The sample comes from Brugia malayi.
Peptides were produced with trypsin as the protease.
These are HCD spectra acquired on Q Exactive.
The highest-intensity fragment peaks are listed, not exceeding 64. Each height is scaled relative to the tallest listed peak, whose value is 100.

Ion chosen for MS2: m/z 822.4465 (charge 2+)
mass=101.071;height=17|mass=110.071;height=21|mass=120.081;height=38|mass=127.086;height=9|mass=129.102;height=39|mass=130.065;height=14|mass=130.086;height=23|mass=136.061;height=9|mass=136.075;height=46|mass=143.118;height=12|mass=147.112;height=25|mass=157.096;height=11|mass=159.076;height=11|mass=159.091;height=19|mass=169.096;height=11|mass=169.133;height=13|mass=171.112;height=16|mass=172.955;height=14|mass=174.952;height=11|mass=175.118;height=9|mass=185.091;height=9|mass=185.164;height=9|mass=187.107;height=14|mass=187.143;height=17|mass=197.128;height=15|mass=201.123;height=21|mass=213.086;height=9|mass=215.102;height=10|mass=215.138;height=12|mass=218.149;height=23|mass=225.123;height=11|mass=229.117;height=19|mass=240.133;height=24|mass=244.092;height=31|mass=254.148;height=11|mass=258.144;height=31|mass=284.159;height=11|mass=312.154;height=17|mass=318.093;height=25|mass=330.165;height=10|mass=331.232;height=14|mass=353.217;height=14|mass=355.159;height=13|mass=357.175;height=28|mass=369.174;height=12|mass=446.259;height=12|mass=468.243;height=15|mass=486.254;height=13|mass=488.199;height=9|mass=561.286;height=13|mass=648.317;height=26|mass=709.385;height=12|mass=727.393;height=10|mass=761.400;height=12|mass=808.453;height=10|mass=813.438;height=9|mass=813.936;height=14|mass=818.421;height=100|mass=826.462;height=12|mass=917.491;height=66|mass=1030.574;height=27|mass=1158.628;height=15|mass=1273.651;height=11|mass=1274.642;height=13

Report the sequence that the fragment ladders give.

Precursor (2+) at m/z 822.4465: neutral mass 1642.878 Da.

y series from the C-terminal end, starting value H2O + H+ (19.018):
y1 147.112: +128.094 = K
y2 218.149: +71.037 = A
y3 331.232: +113.083 = L/I
y4 446.259: +115.027 = D
y5 561.286: +115.027 = D
y6 648.317: +87.031 = S
y7 761.400: +113.083 = L/I
y8 818.421: +57.021 = G
y9 917.491: +99.070 = V
y10 1030.574: +113.083 = L/I
y11 1158.628: +128.054 = Q
y12 1273.651: +115.023 = D
The last y ion falls 370.23 short of MH+, which corresponds to an unassigned stretch

The b-ion series, read from the N-terminus, with a start of 1.007 (one proton):
b 157.096: +156.089 = a gap that could be R, or G + V
b 258.144: +101.048 = T
b 486.254: +228.110 = a gap that could be D + L/I, or E + V, or M + P
b 727.393: +241.139 = a gap that could be L/I + Q
b 826.462: +99.069 = V

The complement of y 1273.651 lies 113.10 from b 258.144: L/I

Together the steps give [gap 156.089]TLDQLVGLSDDLAK, with each open stretch written as its mass. Leu and Ile weigh the same, so both are written L.

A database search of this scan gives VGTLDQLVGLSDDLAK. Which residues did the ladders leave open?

VG accounts for the 156.089 gap (calc. 156.090).
Peptide mass: 1642.878 Da (calculated).

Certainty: high, 99%
Peak assignments: 818.421 [y8], 917.491 [y9], 129.102 [a2], 244.092 [int DQ], 258.144 [b3], 357.175 [int LDQ], 1030.574 [y10], 648.317 [y6], 147.112 [y1], 318.093 [int SDD], 240.133 [b3-18], 130.086 [y1-17], 218.149 [y2], 201.123 [y2-17], 229.117 [int LD], 187.143 [int TL-28], 101.071 [imm(Q)], 312.154 [int TLD-18], 171.112 [int GL], 468.243 [b5-18], 1158.628 [y11], 197.128 [int TL-18], 813.936 [precursor-17^2], 353.217 [b4-18], 331.232 [y3], 486.254 [b5], 561.286 [y5], 215.138 [int TL], 143.118 [int GL-28], 826.462 [b8], 761.400 [y7], 446.259 [y4], 709.385 [b7-18], 1273.651 [y12], 159.076 [int GT], 157.096 [b2], 808.453 [b8-18], 330.165 [int TLD], 727.393 [b7], 813.438 [precursor-18^2]